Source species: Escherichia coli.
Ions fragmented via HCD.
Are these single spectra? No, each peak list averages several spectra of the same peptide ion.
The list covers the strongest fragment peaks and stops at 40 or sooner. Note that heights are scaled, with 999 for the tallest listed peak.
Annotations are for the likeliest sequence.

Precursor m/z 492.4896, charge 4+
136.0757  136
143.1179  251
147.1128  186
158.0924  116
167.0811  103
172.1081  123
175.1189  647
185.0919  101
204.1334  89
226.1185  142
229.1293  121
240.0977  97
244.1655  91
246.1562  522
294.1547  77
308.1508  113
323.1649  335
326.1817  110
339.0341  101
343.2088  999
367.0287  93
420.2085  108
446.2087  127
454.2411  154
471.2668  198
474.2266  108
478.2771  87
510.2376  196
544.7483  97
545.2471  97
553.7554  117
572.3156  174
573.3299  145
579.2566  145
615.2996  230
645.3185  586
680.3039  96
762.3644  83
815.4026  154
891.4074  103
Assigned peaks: 343.2088 y(3); 175.1189 y(1); 246.1562 y(2); 615.2996 b(5); 471.2668 y(4); 510.2376 b(8)²⁺; 572.3156 y(5); 454.2411 y(4)-NH3; 226.1185 QP internal; 136.0757 Y immonium; 446.2087 b(7)²⁺; 172.1081 y(3)²⁺; 229.1293 y(2)-NH3; 553.7554 b(9)²⁺; 158.0924 b(3)²⁺; 308.1508 b(5)²⁺; 326.1817 y(3)-NH3; 891.4074 b(7); 545.2471 b(9)-H2O²⁺ M+1; 544.7483 b(9)-H2O²⁺; 762.3644 b(6)
Leading candidate: TGRYHFEQSSTTTQPAR
Estimated confidence: very strong, 99%
Bonds covered: 11 of 16 | From protein: Cytochrome bd-I ubiquinol oxidase subunit 1 (cydA, P0ABJ9) | Residues: 506-522 | Taxon: Escherichia coli